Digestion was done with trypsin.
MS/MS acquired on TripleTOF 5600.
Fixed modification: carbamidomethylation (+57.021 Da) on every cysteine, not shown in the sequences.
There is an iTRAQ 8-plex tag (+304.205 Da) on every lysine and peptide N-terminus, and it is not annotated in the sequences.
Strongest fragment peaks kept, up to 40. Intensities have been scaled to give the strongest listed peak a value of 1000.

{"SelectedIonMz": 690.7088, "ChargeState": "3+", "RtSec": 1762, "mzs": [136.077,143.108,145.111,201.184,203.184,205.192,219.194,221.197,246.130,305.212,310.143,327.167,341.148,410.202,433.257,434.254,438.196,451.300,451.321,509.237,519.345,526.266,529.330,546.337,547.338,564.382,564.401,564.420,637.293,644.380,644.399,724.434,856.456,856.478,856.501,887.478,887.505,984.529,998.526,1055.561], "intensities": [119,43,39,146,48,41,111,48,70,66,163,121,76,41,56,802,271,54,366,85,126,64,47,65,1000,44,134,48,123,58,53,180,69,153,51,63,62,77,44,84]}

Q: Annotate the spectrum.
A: 136.077 = imm. Y, 305.212 = tag ion, 341.148 = internal PDQ, 434.254 = b1, 438.196 = internal PPDQ, 451.321 = y1, 509.237 = internal PPDQA, 519.345 = a2, 529.330 = b2-H2O, 547.338 = b2, 564.401 = y2, 637.293 = internal PPDQAQ, 644.399 = b3, 724.434 = y3, 856.478 = b5, 887.505 = y4, 984.529 = b6, 998.526 = y5-NH3, 1055.561 = b7

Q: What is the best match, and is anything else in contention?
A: ELPPDQAQYCIK 0.99

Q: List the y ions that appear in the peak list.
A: y1, y2, y3 and y4.

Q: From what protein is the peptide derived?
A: Actinin alpha 2 (ACTN2, A0ABI7XGL5), residues 853 to 864.

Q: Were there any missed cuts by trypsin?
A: It has none.